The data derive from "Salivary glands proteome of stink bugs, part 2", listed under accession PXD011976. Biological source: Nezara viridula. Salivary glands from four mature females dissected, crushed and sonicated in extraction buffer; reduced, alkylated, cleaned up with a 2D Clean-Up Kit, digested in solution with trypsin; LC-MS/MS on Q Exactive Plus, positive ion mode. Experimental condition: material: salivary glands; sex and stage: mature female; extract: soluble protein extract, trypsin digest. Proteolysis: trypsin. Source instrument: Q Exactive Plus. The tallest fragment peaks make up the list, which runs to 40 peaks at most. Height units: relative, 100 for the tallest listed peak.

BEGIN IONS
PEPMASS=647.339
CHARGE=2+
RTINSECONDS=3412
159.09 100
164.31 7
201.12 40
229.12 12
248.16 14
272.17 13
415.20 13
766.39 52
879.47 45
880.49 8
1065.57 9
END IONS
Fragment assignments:
159.09	imm. W
201.12	a2
229.12	b2
248.16	y2
415.20	b3
766.39	y6
879.47	y7
Sequences that fit:
#1 DLWLFELETK, 0.90
Chemical formula: C62H92N12O18
Monoisotopic mass: 1292.6653 Da
Explained intensity: 88%
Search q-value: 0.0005
Protein match: Kelch domain-containing protein 4 (NEZAVI_LOCUS6421, A0A9P0H6I4)
Residues: 158-167
Organism: Nezara viridula
Residues whose order the peaks leave open: D1-L2, F5-E8, T9-K10